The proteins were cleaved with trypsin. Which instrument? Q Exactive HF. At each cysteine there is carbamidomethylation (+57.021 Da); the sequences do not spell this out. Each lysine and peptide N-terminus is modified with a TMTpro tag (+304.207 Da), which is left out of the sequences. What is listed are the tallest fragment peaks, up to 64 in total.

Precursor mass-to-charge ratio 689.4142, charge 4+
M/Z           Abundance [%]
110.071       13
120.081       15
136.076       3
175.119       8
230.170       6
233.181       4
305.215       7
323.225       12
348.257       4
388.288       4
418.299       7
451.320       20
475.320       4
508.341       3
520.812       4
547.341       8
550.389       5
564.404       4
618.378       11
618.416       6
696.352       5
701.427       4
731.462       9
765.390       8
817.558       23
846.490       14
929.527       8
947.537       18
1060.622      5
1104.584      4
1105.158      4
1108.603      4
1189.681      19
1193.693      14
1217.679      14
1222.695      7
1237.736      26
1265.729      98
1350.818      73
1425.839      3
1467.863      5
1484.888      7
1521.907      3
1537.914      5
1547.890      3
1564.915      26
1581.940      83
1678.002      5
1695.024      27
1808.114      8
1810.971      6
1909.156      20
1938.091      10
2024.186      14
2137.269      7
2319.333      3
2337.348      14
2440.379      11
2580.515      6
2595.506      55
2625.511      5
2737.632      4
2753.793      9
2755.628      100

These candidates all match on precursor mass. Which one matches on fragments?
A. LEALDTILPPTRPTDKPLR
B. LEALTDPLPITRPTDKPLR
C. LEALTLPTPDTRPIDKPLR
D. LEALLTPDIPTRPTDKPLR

A fits best. Matching b and y ions: 19 for A, 13 for B, 11 for C and 12 for D.

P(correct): 99%
Ion assignments:
mz,ion
175.12,y1+
305.22,intact tag
418.30,b1+
547.34,b2+
618.38,b3+
731.46,b4+
817.56,y4+
846.49,b5+
929.53,b6-H2O+
947.54,b6+
1060.62,b7+
1467.86,y10-NH3+
1484.89,y10+
1564.92,y11-NH3+
1581.94,y11+
1678.00,y12-NH3+
1695.02,y12+
1808.11,y13+
1909.16,y14+
1938.09,b15+
2024.19,y15+
2137.27,y16+
2319.33,y18-H2O+
2337.35,y18+
2580.52,b18+